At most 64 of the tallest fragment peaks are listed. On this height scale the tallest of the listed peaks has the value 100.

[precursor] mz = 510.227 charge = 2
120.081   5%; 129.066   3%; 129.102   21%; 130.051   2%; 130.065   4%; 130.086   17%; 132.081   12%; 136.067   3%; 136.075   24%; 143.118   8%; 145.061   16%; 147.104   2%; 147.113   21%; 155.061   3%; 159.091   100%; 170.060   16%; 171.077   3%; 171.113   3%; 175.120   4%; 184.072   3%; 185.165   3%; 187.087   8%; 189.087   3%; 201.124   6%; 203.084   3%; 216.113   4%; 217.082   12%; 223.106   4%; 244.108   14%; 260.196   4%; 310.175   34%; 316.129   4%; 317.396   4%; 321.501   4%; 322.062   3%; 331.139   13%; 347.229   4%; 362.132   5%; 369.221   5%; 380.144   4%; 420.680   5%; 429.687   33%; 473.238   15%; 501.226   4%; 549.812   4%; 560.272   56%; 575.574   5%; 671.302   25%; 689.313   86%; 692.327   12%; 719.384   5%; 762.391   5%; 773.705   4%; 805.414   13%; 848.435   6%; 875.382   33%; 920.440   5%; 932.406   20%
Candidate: SGWESYYK (confidence 0.99)
Modifications: none
Formula: C48H62N10O15
Theoretical neutral mass: 1018.4396 Da
Organism: Homo sapiens
Peak labels: 129.10: y1-H2O, 130.09: y1-NH3, 136.08: Y immonium, 145.06: b2, 147.11: y1, 159.09: W immonium, 189.09: internal-ES-CO, 216.11: internal-GW-CO, 217.08: internal-ES, 244.11: internal-GW, 310.18: y2, 316.13: internal-WE, 331.14: b3, 362.13: internal-ESY-H2O, 380.14: internal-ESY, 429.69: y6-NH3^2+, 473.24: y3, 501.23: precursor-H2O^2+, 560.27: y4, 671.30: y5-H2O, 689.31: y5, 875.38: y6, 932.41: y7

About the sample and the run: The sample analysed here came from Homo sapiens. The sample: run type: fraction series; strain: HEK293; material: cells; fraction: 04. Enzyme: trypsin. Fragmentation mode: HCD.